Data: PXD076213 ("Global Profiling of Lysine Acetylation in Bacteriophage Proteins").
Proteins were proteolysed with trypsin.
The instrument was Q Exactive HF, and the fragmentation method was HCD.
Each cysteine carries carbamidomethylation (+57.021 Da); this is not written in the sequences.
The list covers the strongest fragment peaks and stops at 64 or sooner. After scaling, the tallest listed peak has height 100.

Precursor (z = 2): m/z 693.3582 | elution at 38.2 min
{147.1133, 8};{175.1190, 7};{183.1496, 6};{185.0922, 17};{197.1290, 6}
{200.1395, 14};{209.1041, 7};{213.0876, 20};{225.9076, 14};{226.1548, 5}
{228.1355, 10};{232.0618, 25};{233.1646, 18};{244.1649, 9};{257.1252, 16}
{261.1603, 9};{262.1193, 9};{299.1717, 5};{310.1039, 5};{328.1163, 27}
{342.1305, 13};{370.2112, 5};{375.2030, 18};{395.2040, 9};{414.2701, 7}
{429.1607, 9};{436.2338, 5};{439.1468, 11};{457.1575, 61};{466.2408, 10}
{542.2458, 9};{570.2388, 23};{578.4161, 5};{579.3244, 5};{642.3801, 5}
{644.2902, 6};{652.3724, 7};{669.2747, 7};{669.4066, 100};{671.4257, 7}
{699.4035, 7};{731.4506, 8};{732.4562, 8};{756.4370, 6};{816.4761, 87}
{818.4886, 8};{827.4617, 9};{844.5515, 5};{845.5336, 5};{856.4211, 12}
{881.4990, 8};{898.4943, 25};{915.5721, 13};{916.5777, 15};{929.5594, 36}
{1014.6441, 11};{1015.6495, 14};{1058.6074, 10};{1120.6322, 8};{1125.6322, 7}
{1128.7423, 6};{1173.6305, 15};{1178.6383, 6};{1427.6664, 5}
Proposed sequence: DPDEIFPGQVLR (almost certain)
Modified residues: none | Error: +2.3 ppm | Cleavages seen: 6 of 11 | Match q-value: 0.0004 | Measured neutral mass: 1384.702 Da | Stretches of unproven order: D1-P2, P7-L11
Explained peaks: 175.1190: y1; 185.0922: a2; 200.1395: internal QV-CO; 213.0876: b2; 228.1355: internal QV; 233.1646: internal IF-CO; 261.1603: internal IF; 310.1039: b3-H2O; 328.1163: b3; 342.1305: internal PDE; 429.1607: a4; 439.1468: b4-H2O; 457.1575: b4; 542.2458: a5; 570.2388: b5; 669.4066: y6; 816.4761: y7; 929.5594: y8; 1058.6074: y9; 1173.6305: y10